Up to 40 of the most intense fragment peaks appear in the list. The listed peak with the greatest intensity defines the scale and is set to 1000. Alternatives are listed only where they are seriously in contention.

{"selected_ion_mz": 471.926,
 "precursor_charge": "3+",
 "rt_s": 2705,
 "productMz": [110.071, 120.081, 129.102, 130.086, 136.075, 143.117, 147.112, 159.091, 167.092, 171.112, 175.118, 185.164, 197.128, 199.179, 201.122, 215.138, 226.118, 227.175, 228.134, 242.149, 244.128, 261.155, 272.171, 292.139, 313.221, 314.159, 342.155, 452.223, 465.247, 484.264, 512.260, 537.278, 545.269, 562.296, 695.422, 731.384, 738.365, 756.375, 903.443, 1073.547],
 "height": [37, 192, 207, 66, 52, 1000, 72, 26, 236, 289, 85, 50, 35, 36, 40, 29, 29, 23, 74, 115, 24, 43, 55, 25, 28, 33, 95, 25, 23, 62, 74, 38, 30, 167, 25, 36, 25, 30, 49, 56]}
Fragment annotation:
mz,ion
147.112,y1 +K
261.155,y2 +N
465.247,y4 +GF
562.296,y5 +P
756.375,y6 +H[Carbamidomethyl]
903.443,y7 +F
452.223,y7++
1073.547,y9 +GI
537.278,y9++
171.112,b2 +GI
242.149,b3 +A
129.102,y1-H2O
130.086,y1-NH3
244.128,y2-NH3
545.269,y5-NH3
143.117,a2
228.134,int. AVG
292.139,int. H[Carbamidomethyl]P
314.159,int. FH[Carbamidomethyl]-CO
342.155,int. FH[Carbamidomethyl]
512.260,int. GIFH[Carbamidomethyl]
110.071,immonium H
120.081,immonium F
Assignment: GIAVGIFH[Carbamidomethyl]PGFNK
Confidence: 90%
Cleavages seen: 9 of 12 | Order not fixed by the main ion series: G1-I2, G5-I6, G10-F11

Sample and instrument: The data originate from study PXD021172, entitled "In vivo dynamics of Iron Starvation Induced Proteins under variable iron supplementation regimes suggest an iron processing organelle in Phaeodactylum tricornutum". Origin (species): Phaeodactylum tricornutum. Sample details: material: cells. Digested with trypsin. Measurements were performed with Q Exactive Plus as the instrument.